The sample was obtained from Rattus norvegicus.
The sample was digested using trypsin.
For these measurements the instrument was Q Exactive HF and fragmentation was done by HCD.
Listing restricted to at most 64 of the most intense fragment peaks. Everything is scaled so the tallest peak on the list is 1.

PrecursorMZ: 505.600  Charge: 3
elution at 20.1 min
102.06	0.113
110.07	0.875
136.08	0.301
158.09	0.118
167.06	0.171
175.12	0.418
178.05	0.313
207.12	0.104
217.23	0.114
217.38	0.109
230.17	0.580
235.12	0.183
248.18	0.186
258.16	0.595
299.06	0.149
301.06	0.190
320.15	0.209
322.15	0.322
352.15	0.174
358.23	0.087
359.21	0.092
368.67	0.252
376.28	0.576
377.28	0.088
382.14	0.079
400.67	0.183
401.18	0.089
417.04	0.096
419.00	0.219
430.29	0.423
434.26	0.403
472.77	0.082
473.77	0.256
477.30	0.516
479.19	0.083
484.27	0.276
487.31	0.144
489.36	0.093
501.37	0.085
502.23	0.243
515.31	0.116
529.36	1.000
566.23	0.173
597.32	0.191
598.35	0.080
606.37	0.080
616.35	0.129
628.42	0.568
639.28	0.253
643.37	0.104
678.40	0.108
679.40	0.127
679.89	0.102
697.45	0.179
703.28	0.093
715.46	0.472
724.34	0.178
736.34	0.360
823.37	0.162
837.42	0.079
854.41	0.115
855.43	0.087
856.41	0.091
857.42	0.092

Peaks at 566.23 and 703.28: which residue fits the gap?
Difference 137.05, in line with histidine (H) (residue mass 137.06).

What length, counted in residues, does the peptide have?
11 residues in total.

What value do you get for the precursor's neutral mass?
Neutral mass = 3 × (m/z − 1.00728) = 1513.778 Da.

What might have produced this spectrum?
1) [TMT6plex]-SLVVSPHEDM[Oxidation]R (0.99)

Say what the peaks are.
102.06 [E immonium], 110.07 [H immonium], 158.09 [y(1)-NH3], 175.12 [y(1)], 230.17 [cleaved tag], 258.16 [y(2)-CH4SO], 320.15 [y(5)-CH4SO^2+], 322.15 [y(2)], 352.15 [y(5)^2+], 368.67 [y(6)-CH4SO^2+], 400.67 [y(6)^2+], 430.29 [b(2)], 479.19 [internal PHED], 484.27 [p-CH4SO^3+], 502.23 [y(4)-CH4SO], 529.36 [b(3)], 566.23 [y(4)], 597.32 [b(9)^2+], 628.42 [b(4)], 639.28 [y(5)-CH4SO], 697.45 [b(5)-H2O], 703.28 [y(5)], 715.46 [b(5)], 736.34 [y(6)-CH4SO], 823.37 [y(7)-CH4SO]

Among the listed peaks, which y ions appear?
y1, y2, y4, y5 and y6.

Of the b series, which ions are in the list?
b2, b3, b4, b5 and b9.